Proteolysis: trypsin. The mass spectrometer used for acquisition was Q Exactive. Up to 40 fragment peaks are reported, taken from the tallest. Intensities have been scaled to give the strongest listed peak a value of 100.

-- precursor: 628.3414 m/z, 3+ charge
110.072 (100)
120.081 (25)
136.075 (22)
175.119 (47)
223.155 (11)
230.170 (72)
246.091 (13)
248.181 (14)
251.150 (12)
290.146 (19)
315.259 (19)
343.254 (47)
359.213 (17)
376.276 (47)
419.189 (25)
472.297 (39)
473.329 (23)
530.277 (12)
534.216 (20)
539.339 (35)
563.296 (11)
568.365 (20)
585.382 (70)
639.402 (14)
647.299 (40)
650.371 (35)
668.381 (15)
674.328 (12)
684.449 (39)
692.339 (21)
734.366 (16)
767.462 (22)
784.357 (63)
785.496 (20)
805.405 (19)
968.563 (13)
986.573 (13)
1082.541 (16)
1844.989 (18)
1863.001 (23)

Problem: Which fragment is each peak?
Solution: 110.072 Imm-H | 175.119 y1 | 223.155 internal-IH-CO | 230.170 cleaved tag | 251.150 internal-IH | 290.146 y2 | 359.213 b1 | 419.189 y3 | 472.297 b2 | 534.216 y4 | 585.382 b3 | 647.299 y5 | 684.449 b4 | 784.357 y6 | 785.496 b5 | 968.563 b7-H2O | 986.573 b7

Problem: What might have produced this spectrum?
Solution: [TMT6plex]-ELIVTNSIHLDEDR
ID confidence: 99%

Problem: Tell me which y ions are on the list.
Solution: y1, y2, y3, y4, y5 and y6.

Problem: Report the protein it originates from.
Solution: Ribose-phosphate pyrophosphokinase (prs, P65236), residues 276 to 289.